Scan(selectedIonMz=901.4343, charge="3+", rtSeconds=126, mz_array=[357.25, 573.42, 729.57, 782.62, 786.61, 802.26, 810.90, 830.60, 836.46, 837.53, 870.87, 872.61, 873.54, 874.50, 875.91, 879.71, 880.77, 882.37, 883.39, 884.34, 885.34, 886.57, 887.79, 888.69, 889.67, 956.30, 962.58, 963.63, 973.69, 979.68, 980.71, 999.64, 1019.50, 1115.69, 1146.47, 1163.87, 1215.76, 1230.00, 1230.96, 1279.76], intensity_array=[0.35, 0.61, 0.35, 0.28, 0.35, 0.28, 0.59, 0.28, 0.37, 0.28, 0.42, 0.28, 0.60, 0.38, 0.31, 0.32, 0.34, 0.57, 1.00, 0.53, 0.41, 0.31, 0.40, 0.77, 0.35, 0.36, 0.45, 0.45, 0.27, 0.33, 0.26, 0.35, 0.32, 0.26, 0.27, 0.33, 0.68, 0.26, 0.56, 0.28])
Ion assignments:
ion	m/z
y3	357.25
y5	573.42
y8	963.63
y17^2	956.30
y18^2	999.64
b10	962.58
b11	1019.50
b23^2	1230.00
b9-H2O	873.54
y15^2 or b17^2	870.87
b12-NH3 or b21^2	1115.69
b9-H2O M+1	874.50
Peptide matches:
  SALQYAASVAGLM[Dioxidation]ITTEC[Carbamidomethyl]MVTDLPK, unlikely, 35%
Precursor neutral mass: 2701.281 Da

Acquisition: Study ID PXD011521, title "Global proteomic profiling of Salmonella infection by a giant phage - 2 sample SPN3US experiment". The protease here was trypsin. Data acquired on LTQ Orbitrap Velos. The fragment scans are low resolution (about ±0.5 m/z).